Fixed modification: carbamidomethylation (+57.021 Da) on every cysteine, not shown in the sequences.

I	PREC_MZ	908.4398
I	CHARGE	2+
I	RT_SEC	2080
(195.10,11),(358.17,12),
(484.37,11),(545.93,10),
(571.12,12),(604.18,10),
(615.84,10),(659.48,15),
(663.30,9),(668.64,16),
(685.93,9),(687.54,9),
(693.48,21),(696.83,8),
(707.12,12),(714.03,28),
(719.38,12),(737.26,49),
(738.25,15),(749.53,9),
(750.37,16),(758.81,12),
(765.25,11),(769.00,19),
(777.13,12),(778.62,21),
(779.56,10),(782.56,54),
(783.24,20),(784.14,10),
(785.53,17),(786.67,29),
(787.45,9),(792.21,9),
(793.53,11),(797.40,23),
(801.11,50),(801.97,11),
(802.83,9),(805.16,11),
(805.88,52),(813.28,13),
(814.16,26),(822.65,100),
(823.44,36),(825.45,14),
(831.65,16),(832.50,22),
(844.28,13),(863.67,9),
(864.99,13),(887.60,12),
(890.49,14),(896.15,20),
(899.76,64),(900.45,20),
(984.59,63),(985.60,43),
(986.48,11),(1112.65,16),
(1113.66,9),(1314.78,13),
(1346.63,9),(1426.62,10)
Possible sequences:
* EDGEASDKPLDNAVLSR (0.99)
Error: +0.2 ppm
Share of listed intensity explained: 27%
Backbone bonds with an ion: 8 of 16
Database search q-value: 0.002
Precursor neutral mass: 1814.865 Da
Residues whose order the peaks leave open: G3-E4, S6-D7, L10-D11, N12-R17
Ion assignments: 358.17 y3-NH3, 571.12 b6-H2O, 659.48 y6, 693.48 y13(2+), 786.67 y15(2+), 832.50 b8, 844.28 y16(2+), 887.60 y8, 899.76 parent-H2O(2+), 984.59 y9, 985.60 y9 M+1, 1112.65 y10, 1113.66 y10 M+1, 1314.78 y12

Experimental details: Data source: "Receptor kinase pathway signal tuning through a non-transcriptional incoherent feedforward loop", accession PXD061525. The sample analysed here came from Arabidopsis thaliana. Experimental condition: treatment: CLE45 peptide; material: roots; dose: 20 nM; time: 3 h treatment; extract: anti-GFP immunoprecipitate, gel lane 15-250 kDa. Cleaved with trypsin. Run on Orbitrap Fusion. MS2 resolution: low (0.5 m/z tolerance).